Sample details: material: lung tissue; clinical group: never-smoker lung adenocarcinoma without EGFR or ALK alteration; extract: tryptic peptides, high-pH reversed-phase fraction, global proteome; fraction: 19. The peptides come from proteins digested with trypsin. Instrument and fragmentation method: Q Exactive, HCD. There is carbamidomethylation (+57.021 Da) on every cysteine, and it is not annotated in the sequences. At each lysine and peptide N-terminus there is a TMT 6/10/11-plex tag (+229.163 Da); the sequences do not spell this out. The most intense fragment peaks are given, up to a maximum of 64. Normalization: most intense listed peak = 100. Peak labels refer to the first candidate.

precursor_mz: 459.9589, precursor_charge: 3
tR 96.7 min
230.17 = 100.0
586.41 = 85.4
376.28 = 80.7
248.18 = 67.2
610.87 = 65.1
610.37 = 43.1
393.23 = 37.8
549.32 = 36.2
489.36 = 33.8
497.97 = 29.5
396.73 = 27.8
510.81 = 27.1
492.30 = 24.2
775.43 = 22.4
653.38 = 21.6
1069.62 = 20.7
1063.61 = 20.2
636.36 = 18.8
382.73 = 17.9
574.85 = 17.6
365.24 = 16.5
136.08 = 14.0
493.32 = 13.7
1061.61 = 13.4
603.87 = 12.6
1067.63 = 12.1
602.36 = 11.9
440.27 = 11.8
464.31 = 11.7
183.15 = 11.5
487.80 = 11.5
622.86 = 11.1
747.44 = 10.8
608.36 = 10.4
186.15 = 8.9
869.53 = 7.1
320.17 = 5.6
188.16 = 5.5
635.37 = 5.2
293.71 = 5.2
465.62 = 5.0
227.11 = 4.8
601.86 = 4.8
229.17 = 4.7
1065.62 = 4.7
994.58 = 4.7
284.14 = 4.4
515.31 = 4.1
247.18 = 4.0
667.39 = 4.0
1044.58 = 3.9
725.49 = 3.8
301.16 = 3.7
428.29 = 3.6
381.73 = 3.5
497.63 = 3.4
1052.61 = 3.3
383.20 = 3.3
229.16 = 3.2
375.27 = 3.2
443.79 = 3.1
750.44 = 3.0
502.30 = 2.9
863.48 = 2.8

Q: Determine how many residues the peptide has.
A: Length: 8 residues.

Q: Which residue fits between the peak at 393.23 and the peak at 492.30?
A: The gap equals 99.07 and corresponds to valine (V), which has a residue mass of 99.07.

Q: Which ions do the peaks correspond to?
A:
| m/z | ion |
|---|---|
| 136.08 | imm Y |
| 230.17 | intact tag |
| 293.71 | y(3)^2+ |
| 301.16 | GSR internal |
| 365.24 | a(1) |
| 376.28 | y(1) |
| 393.23 | b(1) |
| 396.73 | b(5)^2+ |
| 443.79 | y(6)^2+ |
| 464.31 | a(2) |
| 489.36 | y(2) |
| 492.30 | b(2) |
| 493.32 | y(7)^2+ |
| 549.32 | b(3) |
| 586.41 | y(3) |
| 608.36 | a(4) |
| 636.36 | b(4) |
| 725.49 | y(4)-NH3 |
| 775.43 | b(5)-NH3 |
| 869.53 | y(6)-NH3 |

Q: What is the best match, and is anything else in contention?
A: YVGSRPIK
Confidence in the match: very strong, 99%

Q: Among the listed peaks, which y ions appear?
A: y1, y2, y3, y6 and y7.

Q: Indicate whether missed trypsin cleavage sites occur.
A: None.